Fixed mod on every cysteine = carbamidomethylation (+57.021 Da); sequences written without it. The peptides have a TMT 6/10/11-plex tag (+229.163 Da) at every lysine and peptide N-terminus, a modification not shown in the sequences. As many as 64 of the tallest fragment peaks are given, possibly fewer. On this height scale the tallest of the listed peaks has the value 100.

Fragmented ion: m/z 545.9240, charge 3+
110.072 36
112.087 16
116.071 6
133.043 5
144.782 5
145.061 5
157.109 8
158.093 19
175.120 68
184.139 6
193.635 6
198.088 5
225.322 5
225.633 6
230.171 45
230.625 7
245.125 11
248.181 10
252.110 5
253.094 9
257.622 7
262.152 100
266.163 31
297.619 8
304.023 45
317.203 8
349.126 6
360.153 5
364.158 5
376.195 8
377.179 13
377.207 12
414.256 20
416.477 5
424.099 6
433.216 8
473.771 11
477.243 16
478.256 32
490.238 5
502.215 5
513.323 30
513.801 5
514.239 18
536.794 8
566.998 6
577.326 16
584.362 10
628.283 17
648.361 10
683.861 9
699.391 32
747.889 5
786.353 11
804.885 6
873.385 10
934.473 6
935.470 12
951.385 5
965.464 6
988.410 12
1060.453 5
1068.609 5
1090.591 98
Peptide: M(ox)TVADSGTNHDSR (confidence 0.99)
Mods: oxidation on M1
Chemical formula: C61[13C]4H107N20[15N]O26S
Mass error: -1.2 ppm
Intensity explained: 59%
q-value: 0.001
Protein match: Periplakin (PPL, O60437)
Position in protein: 1599-1611
Observed mass: 1634.750 Da
Cleavage: one end was not made by the enzyme
Residues whose order the peaks leave open: G7-T8
Ion assignments: 175.120: y1+; 262.152: y2+; 377.179: y3+; 514.239: y4+; 257.622: y4++; 628.283: y5+; 786.353: y7+; 873.385: y8+; 988.410: y9+; 377.207: b1+; 478.256: b2+; 577.326: b3+; 648.361: b4+; 157.109: y1-H2O+; 158.093: y1-NH3+; 245.125: y2-NH3+; 360.153: y3-NH3+; 414.256: b2-CH4SO+; 513.323: b3-CH4SO+; 584.362: b4-CH4SO+; 699.391: b5-CH4SO+; 145.061: int(SG); 252.110: int(NH); 253.094: int(HD); 110.072: imm H; 112.087: imm R-NH3; 230.171: whole tag

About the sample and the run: The analysed material came from Homo sapiens. Sample details: material: esophageal biopsy; multiplexed: Barrett's esophagus, paired adjacent normal and non-Barrett's control biopsies. Protease: trypsin. MS instrument: Q Exactive HF-X. Fragments with a clear isotope pattern were recalculated as singly charged ions.